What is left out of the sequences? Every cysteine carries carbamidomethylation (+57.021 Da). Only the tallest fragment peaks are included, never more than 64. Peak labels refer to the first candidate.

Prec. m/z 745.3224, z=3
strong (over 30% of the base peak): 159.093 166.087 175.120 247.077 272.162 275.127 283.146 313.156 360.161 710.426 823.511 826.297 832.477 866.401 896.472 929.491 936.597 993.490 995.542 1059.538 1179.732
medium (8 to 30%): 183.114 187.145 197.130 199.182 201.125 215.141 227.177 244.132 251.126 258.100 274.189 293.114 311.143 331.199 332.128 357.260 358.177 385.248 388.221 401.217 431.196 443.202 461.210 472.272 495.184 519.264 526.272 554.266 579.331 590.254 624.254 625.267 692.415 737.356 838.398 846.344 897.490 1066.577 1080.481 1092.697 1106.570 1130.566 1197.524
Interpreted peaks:
| m/z | ion |
|---|---|
| 166.087 | y1 +F |
| 313.156 | y2 +F |
| 275.127 | b2 +HH |
| 461.210 | b3 +W |
| 737.356 | b5 +YL |
| 866.401 | b6 +E |
| 1197.524 | b9 +PSM[+15.9949] |
| 846.344 | b13++ |
| 443.202 | b3-H2O |
| 590.254 | b9-H2O++ |
| 332.128 | PSM[+15.9949] internal |
| 159.093 | imm(W) |
Likeliest peptide: HHWYLEPSM[+15.9949]YESDVMFF
Confidence: high
Other candidates: HHWYLEP[+15.9949]SMYESDVMFF (very low)
Localization is not certain.
Modified residues: oxidation on M9 | Formula: C105H136N22O29S2 | Error: +7.5 ppm | Bonds covered: 8 of 16 | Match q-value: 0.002 | Measured neutral mass: 2232.945 Da | Order taken from the database: Y4-L5, P7-M9, Y10-D13, V14-M15

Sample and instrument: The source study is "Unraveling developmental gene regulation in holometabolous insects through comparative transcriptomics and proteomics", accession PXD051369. The sample under study is from Bombyx mori. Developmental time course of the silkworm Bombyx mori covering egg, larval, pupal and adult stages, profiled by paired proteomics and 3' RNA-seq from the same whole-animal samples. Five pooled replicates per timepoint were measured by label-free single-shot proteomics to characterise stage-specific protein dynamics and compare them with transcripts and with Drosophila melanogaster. Experimental condition: material: whole animal; time: egg, freshly laid (white); stage: egg. The enzyme used for digestion was trypsin. Instrument used: Orbitrap Exploris 480. Fragmentation used: HCD.